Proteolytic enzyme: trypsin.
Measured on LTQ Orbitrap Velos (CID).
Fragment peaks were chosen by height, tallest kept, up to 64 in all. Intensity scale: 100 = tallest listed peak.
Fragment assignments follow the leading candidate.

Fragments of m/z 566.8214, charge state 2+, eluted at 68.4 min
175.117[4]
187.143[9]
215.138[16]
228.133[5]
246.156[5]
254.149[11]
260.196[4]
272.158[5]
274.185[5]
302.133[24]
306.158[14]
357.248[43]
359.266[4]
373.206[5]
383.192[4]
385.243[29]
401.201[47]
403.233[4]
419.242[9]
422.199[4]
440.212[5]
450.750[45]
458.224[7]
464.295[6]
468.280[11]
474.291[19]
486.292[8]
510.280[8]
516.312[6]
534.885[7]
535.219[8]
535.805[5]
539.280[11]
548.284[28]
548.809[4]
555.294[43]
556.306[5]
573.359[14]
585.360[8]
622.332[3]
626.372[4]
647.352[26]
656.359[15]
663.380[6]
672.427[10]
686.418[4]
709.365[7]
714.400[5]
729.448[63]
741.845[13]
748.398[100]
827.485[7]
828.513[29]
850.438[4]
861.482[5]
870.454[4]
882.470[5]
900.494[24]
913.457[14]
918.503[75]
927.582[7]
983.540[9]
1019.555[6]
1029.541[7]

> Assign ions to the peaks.
- 175.117: y1
- 187.143: a2
- 215.138: b2
- 254.149: b3-H2O
- 272.158: b3
- 306.158: y2
- 357.248: a4
- 373.206: int(TGIT)
- 385.243: b4
- 419.242: y3
- 450.750: y8-H2O++
- 468.280: b5-H2O
- 486.292: b5
- 510.280: y9++
- 548.284: y4
- 585.360: b6
- 647.352: y5
- 714.400: b7
- 748.398: y6
- 827.485: b8
- 861.482: y7
- 900.494: y8-H2O
- 918.503: y8
- 1019.555: y9

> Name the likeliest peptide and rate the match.
ITGITVELMR, 99%

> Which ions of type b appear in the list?
b2, b3, b4, b5, b6, b7 and b8.